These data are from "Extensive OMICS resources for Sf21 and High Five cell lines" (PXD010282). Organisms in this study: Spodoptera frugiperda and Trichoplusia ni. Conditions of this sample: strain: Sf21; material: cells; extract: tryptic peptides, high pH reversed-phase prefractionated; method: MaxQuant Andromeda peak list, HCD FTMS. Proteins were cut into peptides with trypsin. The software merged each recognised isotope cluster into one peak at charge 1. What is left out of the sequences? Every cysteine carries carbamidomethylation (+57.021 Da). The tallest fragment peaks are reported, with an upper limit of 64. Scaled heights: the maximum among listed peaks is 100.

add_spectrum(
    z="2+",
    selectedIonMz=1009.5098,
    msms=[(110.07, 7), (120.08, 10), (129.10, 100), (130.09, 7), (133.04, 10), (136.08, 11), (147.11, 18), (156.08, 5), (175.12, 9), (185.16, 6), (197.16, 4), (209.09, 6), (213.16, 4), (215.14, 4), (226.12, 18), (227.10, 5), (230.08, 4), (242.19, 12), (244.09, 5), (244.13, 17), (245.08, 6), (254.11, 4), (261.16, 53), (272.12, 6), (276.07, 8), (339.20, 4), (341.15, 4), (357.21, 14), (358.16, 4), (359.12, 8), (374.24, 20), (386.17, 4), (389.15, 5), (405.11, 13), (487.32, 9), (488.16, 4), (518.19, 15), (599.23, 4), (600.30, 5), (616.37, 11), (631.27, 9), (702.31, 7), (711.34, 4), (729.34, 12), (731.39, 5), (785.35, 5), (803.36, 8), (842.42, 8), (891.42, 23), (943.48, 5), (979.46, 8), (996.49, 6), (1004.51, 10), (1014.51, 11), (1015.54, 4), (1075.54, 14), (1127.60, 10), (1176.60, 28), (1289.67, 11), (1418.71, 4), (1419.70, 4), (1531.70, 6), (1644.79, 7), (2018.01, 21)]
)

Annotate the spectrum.
147.11 -> y1 | 261.16 -> y2 | 374.24 -> y3 | 487.32 -> y4 | 616.37 -> y5 | 731.39 -> y6 | 891.42 -> y7 | 1004.51 -> y8 | 1075.54 -> y9 | 1176.60 -> y10 | 1289.67 -> y11 | 1418.71 -> y12 | 242.19 -> b2 | 357.21 -> b3 | 600.30 -> b5 | 729.34 -> b6 | 842.42 -> b7 | 943.48 -> b8 | 1014.51 -> b9 | 1127.60 -> b10 | 1531.70 -> b13 | 1644.79 -> b14 | 129.10 -> y1-H2O | 130.09 -> y1-NH3 | 244.13 -> y2-NH3 | 339.20 -> b3-H2O | 711.34 -> b6-H2O | 996.49 -> b9-H2O | 2018.01 -> p | 215.14 -> internal LT | 230.08 -> internal DN | 244.09 -> internal NE | 245.08 -> internal DE | 276.07 -> internal CD | 358.16 -> internal DEL | 359.12 -> internal DNE | 389.15 -> internal ICD | 405.11 -> internal CDE | 488.16 -> internal DNEE | 518.19 -> internal ICDE | 133.04 -> imm C(cam)

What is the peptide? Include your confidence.
IKDNEELTAICDELINK (near certain)